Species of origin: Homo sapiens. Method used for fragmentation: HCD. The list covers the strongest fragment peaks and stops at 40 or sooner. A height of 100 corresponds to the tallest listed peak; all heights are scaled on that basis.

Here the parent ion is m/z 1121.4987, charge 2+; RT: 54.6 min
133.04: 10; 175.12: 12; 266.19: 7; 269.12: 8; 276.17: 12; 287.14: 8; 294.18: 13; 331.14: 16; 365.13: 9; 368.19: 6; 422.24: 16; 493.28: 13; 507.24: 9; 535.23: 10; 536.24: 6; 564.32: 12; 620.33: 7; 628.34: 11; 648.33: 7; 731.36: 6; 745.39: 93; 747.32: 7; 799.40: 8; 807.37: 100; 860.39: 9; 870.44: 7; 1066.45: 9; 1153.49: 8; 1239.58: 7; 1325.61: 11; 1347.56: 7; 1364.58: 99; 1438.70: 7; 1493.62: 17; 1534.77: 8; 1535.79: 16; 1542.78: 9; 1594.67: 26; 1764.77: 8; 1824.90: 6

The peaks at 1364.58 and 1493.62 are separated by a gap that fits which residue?
The distance between the peaks is 129.04, which fits the residue mass of glutamate (E), 129.04.

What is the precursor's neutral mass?
M = (m/z − 1.00728) × 2 = 2240.983 Da.

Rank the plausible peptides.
{"LGC(+57.02)FGLTEPNSGSDPSSMETR": "probable, 90%"}

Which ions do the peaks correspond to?
immonium C(cam): 133.04
y1: 175.12
y2: 276.17
b3: 331.14
int. GC(+57.02)F: 365.13
a5: 507.24
b5: 535.23
b7-H2O: 731.36
y14++: 747.32
y7: 807.37
b8-H2O: 860.39
y10: 1066.45
y11: 1153.49
y13-NH3: 1347.56
y13: 1364.58
y14: 1493.62
y15: 1594.67
y17: 1764.77

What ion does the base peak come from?
Assignment for m/z 807.37: y7, i.e. the last 7 residues (PSSMETR), charge 1+.

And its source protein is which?
Glutaryl-CoA dehydrogenase, mitochondrial (GCDH, Q92947), residues 174 to 194.